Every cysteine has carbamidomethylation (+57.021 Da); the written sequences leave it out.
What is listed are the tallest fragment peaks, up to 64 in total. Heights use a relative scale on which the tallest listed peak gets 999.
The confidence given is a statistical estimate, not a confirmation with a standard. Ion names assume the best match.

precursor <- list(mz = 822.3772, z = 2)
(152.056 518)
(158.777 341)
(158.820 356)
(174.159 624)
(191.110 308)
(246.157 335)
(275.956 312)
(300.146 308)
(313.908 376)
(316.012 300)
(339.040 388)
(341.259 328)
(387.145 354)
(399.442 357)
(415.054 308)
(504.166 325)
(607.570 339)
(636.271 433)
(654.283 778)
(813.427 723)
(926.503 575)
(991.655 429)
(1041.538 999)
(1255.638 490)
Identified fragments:
* 813.43 = y6
* 926.50 = y7
* 1041.54 = y8
* 1255.64 = y10
Leading candidate: GGNCDVDISYQFLR (confidence 90%)
Molecular formula: C70H106N20O24S | Calculated mass: 1642.7410 Da | Protein: Tryptophan--tRNA ligase, cytoplasmic (wars-1, G5EDY2) | Organism: Caenorhabditis elegans | Neutral mass: 1642.740 Da | Residues the ladder does not order: G1-C4, D5-V6, S9-R14

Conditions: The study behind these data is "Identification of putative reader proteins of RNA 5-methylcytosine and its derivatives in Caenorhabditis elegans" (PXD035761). The sample was prepared from Caenorhabditis elegans. The sample: material: whole worm lysate, RNA bait pulldown; time: gravid adult; medium: NGM plates with E. coli HB101. Proteins were proteolysed with trypsin. Tandem mass spectra were obtained on Q Exactive. Fragment m/z values are singly charged equivalents where a charge could be assigned, and as recorded otherwise.